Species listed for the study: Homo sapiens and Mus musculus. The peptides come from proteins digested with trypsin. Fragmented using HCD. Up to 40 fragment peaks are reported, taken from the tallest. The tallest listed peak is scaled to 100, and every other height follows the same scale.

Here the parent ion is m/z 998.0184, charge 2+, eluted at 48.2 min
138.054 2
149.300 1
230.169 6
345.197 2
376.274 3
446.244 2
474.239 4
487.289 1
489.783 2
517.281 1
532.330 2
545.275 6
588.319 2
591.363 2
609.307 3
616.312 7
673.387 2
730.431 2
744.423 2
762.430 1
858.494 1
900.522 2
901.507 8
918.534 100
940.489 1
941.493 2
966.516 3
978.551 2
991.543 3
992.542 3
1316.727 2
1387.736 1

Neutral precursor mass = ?
1994.022 Da, i.e. (m/z − 1.00728) × 2.

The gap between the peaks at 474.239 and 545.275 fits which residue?
It works out to 71.036, which fits alanine (A) (residue mass 71.037).

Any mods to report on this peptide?
Yes. To be listed: a TMT 6/10/11-plex tag on the N-terminus, oxidation on M10 and a TMT 6/10/11-plex tag on K14.

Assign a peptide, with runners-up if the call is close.
(+229.16)-DEAAPLNPGM(+15.99)YSQK(+229.16)
Est. probability: 99%

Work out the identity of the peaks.
616.312 is b4, 230.169 is whole tag, 545.275 is b3, 474.239 is b2, 992.542 is y7-CH4SO 13C, 991.543 is y7-CH4SO, 376.274 is y1, 345.197 is b1, 591.363 is y3, 588.319 is a4, 446.244 is a2, 940.489 is b7, 517.281 is a3

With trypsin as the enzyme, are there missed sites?
No, none.

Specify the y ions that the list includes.
y1 and y3.

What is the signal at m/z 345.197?
The identity of the m/z 345.197 peak is b1: the first residue (D), charge 1+.